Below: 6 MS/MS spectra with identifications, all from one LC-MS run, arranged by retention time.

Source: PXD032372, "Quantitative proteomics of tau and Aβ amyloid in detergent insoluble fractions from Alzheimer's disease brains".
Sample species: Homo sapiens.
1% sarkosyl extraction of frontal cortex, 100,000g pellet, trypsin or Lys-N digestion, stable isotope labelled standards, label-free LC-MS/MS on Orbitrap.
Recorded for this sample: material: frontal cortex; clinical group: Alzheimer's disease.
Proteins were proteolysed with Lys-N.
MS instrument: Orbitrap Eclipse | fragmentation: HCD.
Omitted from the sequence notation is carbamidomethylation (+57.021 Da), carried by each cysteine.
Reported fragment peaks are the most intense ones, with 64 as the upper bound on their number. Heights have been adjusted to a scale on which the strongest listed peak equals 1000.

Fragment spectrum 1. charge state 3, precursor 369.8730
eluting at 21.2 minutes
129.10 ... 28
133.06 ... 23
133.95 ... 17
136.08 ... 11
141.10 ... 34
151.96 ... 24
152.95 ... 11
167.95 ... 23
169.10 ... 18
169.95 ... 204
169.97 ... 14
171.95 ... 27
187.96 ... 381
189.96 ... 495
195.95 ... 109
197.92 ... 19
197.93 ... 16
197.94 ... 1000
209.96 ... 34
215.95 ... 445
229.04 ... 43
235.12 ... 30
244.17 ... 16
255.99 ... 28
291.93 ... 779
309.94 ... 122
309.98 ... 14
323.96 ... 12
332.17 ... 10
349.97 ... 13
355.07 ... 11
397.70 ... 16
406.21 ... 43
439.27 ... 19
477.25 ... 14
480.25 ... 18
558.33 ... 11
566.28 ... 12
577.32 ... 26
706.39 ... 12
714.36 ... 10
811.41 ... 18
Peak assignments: 133.06 y1, 480.25 y4, 714.36 y6, 811.41 y7, 406.21 y7++, 397.70 y7-NH3++
First choice: KPAPPHPHLN (high)
Error: -1.2 ppm
Bonds covered: 4 of 9
Source protein: Synapsin-3 (SYN3, O14994)

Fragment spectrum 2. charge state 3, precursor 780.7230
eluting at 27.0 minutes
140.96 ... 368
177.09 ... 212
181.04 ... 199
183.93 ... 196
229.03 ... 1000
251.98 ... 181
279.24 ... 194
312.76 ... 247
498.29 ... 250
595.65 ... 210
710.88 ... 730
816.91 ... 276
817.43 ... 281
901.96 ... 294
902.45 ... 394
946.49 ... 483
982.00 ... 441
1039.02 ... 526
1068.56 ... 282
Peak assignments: 177.09 y2, 498.29 b9++, 710.88 b13++, 816.91 b15++, 946.49 b18++, 982.00 b19++, 1039.02 b21++, 901.96 b17-H2O++, 902.45 b17-NH3++
First choice: KRSRVAPAEPQEAPDSTAAGGSAS (high)
Error: +0.3 ppm
Bonds covered: 7 of 23
Source protein: Triokinase/FMN cyclase (TKFC, Q3LXA3)

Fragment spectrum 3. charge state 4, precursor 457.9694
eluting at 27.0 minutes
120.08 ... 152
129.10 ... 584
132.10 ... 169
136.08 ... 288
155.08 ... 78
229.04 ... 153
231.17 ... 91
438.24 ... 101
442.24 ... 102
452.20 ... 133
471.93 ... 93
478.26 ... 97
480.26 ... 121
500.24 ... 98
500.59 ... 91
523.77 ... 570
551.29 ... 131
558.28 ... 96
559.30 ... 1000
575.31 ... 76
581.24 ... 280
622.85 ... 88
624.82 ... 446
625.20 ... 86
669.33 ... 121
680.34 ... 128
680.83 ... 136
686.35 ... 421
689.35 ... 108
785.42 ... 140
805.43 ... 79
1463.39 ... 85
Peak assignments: 480.26 y7++, 523.77 y8++, 559.30 y9++, 624.82 y10++, 689.35 y11++, 452.20 b3, 581.24 b4, 805.43 y6-NH3, 680.34 y11-H2O++, 680.83 y11-NH3++, 136.08 imm(Y)
First choice: KCYEMASHLRRSQY (high)
Error: -1.3 ppm
Bonds covered: 5 of 13
Source protein: Profilin-1 (PFN1, P07737)

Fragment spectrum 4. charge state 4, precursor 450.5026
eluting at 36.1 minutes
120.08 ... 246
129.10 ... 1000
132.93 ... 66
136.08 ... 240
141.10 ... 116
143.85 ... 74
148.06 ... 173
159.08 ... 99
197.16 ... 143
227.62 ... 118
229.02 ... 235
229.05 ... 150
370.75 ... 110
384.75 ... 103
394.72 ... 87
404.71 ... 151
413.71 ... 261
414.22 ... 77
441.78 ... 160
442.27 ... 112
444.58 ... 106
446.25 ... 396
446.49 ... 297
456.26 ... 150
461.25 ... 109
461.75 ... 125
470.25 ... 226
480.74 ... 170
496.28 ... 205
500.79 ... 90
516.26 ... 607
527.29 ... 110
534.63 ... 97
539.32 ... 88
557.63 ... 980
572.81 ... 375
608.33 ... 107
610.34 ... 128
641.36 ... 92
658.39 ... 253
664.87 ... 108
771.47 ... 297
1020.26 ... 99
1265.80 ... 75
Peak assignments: 480.74 y8++, 516.26 y9++, 572.81 y10++, 608.33 y11++, 664.87 y12++, 557.63 y15+++, 384.75 b7++, 227.62 b4-NH3++, 446.25 p-NH3++++, 456.26 int ARDL
First choice: KARDLALAIRDSERQG (high)
Error: +0.2 ppm
Bonds covered: 6 of 15
Source protein: Macrophage-capping protein (CAPG, P40121)

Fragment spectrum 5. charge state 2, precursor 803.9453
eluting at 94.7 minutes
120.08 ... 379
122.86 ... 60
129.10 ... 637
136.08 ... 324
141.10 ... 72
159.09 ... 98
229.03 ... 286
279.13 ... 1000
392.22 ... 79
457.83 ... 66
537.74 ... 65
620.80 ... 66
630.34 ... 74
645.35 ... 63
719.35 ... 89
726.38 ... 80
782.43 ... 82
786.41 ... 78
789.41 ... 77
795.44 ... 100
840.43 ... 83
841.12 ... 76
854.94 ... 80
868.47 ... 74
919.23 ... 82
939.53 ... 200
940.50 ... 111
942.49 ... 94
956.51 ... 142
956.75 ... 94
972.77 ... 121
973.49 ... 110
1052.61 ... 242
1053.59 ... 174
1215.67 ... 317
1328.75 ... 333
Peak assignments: 279.13 y2, 392.22 y3, 939.53 b10, 1052.61 b11, 1215.67 b12, 1328.75 b13, 795.44 p-NH3++, 136.08 imm(Y)
First choice: KGPLASQISGLYLPY (high)
Error: -0.4 ppm
Bonds covered: 4 of 14
Source protein: 5'-nucleotidase (NT5E, P21589)

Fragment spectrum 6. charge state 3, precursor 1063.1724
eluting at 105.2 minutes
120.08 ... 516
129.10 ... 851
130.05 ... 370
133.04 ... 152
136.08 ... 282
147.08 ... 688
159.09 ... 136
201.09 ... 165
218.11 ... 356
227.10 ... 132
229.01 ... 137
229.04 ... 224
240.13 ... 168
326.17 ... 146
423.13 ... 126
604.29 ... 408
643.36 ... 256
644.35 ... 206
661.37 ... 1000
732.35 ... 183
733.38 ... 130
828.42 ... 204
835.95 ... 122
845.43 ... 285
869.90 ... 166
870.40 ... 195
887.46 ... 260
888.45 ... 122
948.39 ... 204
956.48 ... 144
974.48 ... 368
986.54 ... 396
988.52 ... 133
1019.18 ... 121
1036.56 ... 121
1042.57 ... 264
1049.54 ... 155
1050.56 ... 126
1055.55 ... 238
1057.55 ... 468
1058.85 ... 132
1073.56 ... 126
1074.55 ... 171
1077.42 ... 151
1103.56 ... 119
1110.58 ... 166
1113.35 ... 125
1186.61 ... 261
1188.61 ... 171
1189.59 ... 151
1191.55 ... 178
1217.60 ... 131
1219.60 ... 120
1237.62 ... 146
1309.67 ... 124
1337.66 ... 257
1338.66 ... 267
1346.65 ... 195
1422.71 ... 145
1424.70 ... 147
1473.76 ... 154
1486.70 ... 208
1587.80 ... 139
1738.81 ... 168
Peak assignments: 147.08 y1, 218.11 y2, 604.29 y5, 732.35 y6, 845.43 y7, 974.48 y8, 1073.56 y9, 1337.66 y11, 661.37 b6, 887.46 b8, 986.54 b9, 1057.55 b10, 1186.61 b11, 1346.65 b12, 130.05 y1-NH3, 201.09 y2-NH3, 828.42 y7-NH3, 956.48 y8-H2O, 1055.55 y9-H2O, 1219.60 y10-NH3, 643.36 b6-H2O, 644.35 b6-NH3, 227.10 int PE, 326.17 int PEV, 423.13 int CFD, 120.08 imm(F), 133.04 imm(C(cam)), 136.08 imm(Y), 1338.66 y11 M+1
First choice: KGNFTLPEVAECFDEITYVELQKEEAQ (very high)
Error: -3.6 ppm
Bonds covered: 14 of 26
Source protein: Heterogeneous nuclear ribonucleoprotein U (HNRNPU, Q00839)